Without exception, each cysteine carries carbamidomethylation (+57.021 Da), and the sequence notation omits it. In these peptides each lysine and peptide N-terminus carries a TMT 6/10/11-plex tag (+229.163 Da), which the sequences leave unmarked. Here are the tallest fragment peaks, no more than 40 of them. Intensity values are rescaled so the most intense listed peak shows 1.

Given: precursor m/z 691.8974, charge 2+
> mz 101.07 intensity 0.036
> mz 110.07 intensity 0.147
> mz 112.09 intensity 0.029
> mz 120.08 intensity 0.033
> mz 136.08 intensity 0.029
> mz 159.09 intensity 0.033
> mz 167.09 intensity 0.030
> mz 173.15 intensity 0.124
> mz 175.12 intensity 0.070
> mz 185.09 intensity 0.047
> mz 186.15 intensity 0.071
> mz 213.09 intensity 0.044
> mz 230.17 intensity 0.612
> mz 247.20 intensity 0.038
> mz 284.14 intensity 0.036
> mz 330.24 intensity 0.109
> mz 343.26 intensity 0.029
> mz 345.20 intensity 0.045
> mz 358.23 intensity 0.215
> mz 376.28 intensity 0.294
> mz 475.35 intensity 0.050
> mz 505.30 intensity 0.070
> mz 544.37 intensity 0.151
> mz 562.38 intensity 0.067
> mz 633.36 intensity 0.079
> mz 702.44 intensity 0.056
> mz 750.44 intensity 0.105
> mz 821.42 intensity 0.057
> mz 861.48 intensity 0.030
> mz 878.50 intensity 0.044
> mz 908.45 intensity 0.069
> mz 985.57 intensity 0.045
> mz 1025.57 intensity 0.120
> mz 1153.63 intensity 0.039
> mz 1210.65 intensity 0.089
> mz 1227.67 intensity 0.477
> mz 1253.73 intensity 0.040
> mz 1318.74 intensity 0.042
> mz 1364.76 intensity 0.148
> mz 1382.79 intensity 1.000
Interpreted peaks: 1382.79 = precursor, 230.17 = whole tag, 376.28 = y1, 358.23 = b1, 544.37 = y3-H2O, 1025.57 = y7, 330.24 = a1, 750.44 = y5, 633.36 = b3, 505.30 = b2, 908.45 = b6, 562.38 = y3, 821.42 = b5, 475.35 = y2, 878.50 = y6, 101.07 = imm(Q), 120.08 = imm(F), 861.48 = y6-NH3
Proposed sequence: QFQGMSVK [99%]
Elemental formula: C56[13C]8H105N13[15N]2O16S | Protein: Acetyl-coenzyme A carboxylase carboxyl transferase subunit alpha (accA, Q0KCA7) | Position in protein: 293-300

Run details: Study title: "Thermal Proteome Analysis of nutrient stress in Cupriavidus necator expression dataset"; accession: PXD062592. The sample was obtained from Cupriavidus necator H16. Sample conditions: strain: H16; material: cells. Protein cleavage by trypsin. Instrument of acquisition: Q Exactive. These are deconvoluted peaks, so an ion of higher charge, the precursor included, can appear at its 1+ m/z.